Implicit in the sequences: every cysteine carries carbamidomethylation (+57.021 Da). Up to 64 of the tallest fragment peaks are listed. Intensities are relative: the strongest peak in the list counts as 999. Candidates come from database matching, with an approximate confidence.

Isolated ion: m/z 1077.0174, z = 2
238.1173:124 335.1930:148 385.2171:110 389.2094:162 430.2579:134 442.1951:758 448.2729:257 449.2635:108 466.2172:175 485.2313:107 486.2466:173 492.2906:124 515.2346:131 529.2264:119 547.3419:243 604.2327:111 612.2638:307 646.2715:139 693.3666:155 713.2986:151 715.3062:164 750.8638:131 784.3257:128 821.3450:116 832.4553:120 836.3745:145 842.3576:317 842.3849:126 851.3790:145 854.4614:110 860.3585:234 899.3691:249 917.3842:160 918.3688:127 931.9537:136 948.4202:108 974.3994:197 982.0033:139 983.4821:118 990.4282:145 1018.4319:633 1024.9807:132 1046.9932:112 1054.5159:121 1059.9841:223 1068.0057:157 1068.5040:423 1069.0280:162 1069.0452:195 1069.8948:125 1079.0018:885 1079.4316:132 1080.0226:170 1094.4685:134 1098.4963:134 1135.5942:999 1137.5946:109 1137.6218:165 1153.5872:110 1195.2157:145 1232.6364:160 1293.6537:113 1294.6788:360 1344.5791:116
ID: (+26)-AASADSTTEGTPADGFTVLSTK
Assignment confidence: 40%
Measured neutral mass: 2152.020 Da
Fragment matches: 238.1173 b_3-H2O+; 335.1930 y_3+; 430.2579 y_4-H2O+; 442.1951 b_5+; 448.2729 y_4+; 529.2264 b_6+; 547.3419 y_5+; 612.2638 b_7-H2O+; 713.2986 b_8-H2O+; 842.3576 b_9-H2O+; 860.3585 b_9+; 899.3691 b_10-H2O+; 917.3842 b_10+; 990.4282 a_11+; 1018.4319 b_11+; 1068.0057 precursor-H2O++; 1068.5040 precursor-NH3++; 1135.5942 y_11+; 1293.6537 y_13+

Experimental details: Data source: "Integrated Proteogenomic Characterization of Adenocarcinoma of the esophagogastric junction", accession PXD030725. The sample derives from Homo sapiens. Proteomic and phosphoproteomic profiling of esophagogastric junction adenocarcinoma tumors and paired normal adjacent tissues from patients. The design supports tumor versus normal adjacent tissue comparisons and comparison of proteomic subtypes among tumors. Conditions of this sample: material: esophagogastric junction tissue. The protease used was trypsin. The instrument was autoflex.